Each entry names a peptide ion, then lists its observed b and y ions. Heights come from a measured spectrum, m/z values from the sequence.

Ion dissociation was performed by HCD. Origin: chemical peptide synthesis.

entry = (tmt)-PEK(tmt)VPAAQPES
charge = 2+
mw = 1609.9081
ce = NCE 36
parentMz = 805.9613
productMz 235.092; I 8; annotation y2 / productMz 332.145; I 55; annotation y3 / productMz 456.266; I 12; annotation b2 / productMz 460.204; I 3; annotation y4 / productMz 505.326; I 7; annotation b5++
productMz 540.845; I 58; annotation b6++ / productMz 576.363; I 67; annotation b7++ / productMz 640.392; I 100; annotation b8++ / productMz 699.331; I 6; annotation y7 / productMz 753.440; I 12; annotation b10++
productMz 813.523; I 32; annotation b3 / productMz 912.592; I 35; annotation b4 / productMz 1080.682; I 11; annotation b6 / productMz 1151.719; I 17; annotation b7 / productMz 1279.777; I 16; annotation b8

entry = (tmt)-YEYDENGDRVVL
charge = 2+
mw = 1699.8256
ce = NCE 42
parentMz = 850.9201
productMz 132.102; I 2; annotation y1 / productMz 231.170; I 17; annotation y2 / productMz 393.234; I 64; annotation b1 / productMz 486.340; I 100; annotation y4 / productMz 522.276; I 88; annotation b2
productMz 601.367; I 6; annotation y5 / productMz 658.388; I 12; annotation y6 / productMz 685.339; I 27; annotation b3 / productMz 686.304; I 32; annotation b9++ / productMz 735.839; I 5; annotation b10++
productMz 772.431; I 29; annotation y7 / productMz 785.373; I 3; annotation b11++ / productMz 800.366; I 99; annotation b4 / productMz 901.474; I 56; annotation y8 / productMz 929.409; I 30; annotation b5
productMz 1016.501; I 9; annotation y9 / productMz 1043.452; I 13; annotation b6 / productMz 1100.473; I 6; annotation b7 / productMz 1179.564; I 17; annotation y10 / productMz 1215.500; I 26; annotation b8
productMz 1308.607; I 11; annotation y11

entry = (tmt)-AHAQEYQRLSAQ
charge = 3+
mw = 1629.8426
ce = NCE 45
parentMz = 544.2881
productMz 147.076; I 28; annotation y1 / productMz 218.114; I 7; annotation y2 / productMz 219.637; I 56; annotation b2++ / productMz 255.155; I 8; annotation b3++ / productMz 301.207; I 80; annotation b1
productMz 305.146; I 1; annotation y3 / productMz 319.185; I 18; annotation b4++ / productMz 383.706; I 12; annotation b5++ / productMz 433.230; I 2; annotation y7++ / productMz 438.266; I 100; annotation b2
productMz 465.238; I 4; annotation b6++ / productMz 509.303; I 39; annotation b3 / productMz 529.267; I 1; annotation b7++ / productMz 574.331; I 7; annotation y5 / productMz 607.317; I 7; annotation b8++
productMz 637.362; I 8; annotation b4 / productMz 702.389; I 8; annotation y6 / productMz 707.375; I 2; annotation b10++ / productMz 766.405; I 7; annotation b5 / productMz 865.453; I 12; annotation y7
productMz 929.468; I 3; annotation b6 / productMz 994.495; I 8; annotation y8 / productMz 1057.526; I 1; annotation b7 / productMz 1122.554; I 1; annotation y9

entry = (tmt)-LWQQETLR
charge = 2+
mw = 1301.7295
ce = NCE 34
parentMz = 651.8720
productMz 175.119; I 100; annotation y1 / productMz 288.203; I 16; annotation y2 / productMz 343.254; I 96; annotation b1 / productMz 389.251; I 41; annotation y3 / productMz 529.334; I 37; annotation b2
productMz 646.352; I 22; annotation y5 / productMz 657.392; I 47; annotation b3 / productMz 774.410; I 29; annotation y6 / productMz 785.451; I 35; annotation b4 / productMz 914.493; I 51; annotation b5
productMz 960.490; I 98; annotation y7 / productMz 1015.541; I 47; annotation b6 / productMz 1128.625; I 23; annotation b7

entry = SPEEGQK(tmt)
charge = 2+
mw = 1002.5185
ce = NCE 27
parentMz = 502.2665
productMz 185.092; I 30; annotation b2 / productMz 314.135; I 49; annotation b3 / productMz 376.276; I 62; annotation y1 / productMz 443.177; I 38; annotation b4 / productMz 458.750; I 74; annotation y6++
productMz 504.334; I 24; annotation y2 / productMz 561.356; I 100; annotation y3 / productMz 690.398; I 50; annotation y4 / productMz 819.441; I 33; annotation y5

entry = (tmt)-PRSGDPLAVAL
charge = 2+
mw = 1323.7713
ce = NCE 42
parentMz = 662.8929
productMz 132.102; I 8; annotation y1 / productMz 203.139; I 10; annotation y2 / productMz 371.706; I 100; annotation b5++ / productMz 420.232; I 27; annotation b6++ / productMz 476.774; I 43; annotation b7++
productMz 512.293; I 49; annotation b8++ / productMz 561.827; I 5; annotation b9++ / productMz 742.405; I 36; annotation b5 / productMz 839.457; I 2; annotation b6 / productMz 952.541; I 5; annotation b7
productMz 1023.578; I 11; annotation b8

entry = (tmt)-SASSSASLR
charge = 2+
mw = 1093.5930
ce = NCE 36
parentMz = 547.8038
productMz 175.119; I 100; annotation y1 / productMz 288.203; I 9; annotation y2 / productMz 317.202; I 14; annotation b1 / productMz 388.239; I 12; annotation b2 / productMz 562.303; I 15; annotation b4
productMz 649.335; I 40; annotation b5 / productMz 707.368; I 19; annotation y7 / productMz 720.373; I 47; annotation b6 / productMz 778.405; I 23; annotation y8 / productMz 807.405; I 79; annotation b7
productMz 920.489; I 33; annotation b8

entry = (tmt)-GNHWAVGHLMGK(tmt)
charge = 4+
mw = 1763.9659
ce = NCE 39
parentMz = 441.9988
productMz 269.650; I 14; annotation b3++ / productMz 287.192; I 10; annotation b1 / productMz 362.690; I 35; annotation b4++ / productMz 376.276; I 16; annotation y1 / productMz 398.209; I 45; annotation b5++
productMz 401.235; I 62; annotation b2 / productMz 407.744; I 4; annotation y5++ / productMz 433.297; I 99; annotation y2 / productMz 436.255; I 3; annotation y6++ / productMz 447.743; I 9; annotation b6++
productMz 476.254; I 19; annotation b7++ / productMz 538.294; I 72; annotation b3 / productMz 544.783; I 5; annotation b8++ / productMz 564.338; I 100; annotation y3 / productMz 677.422; I 37; annotation y4
productMz 724.373; I 9; annotation b4 / productMz 795.410; I 8; annotation b5 / productMz 894.478; I 9; annotation b6 / productMz 951.500; I 15; annotation b7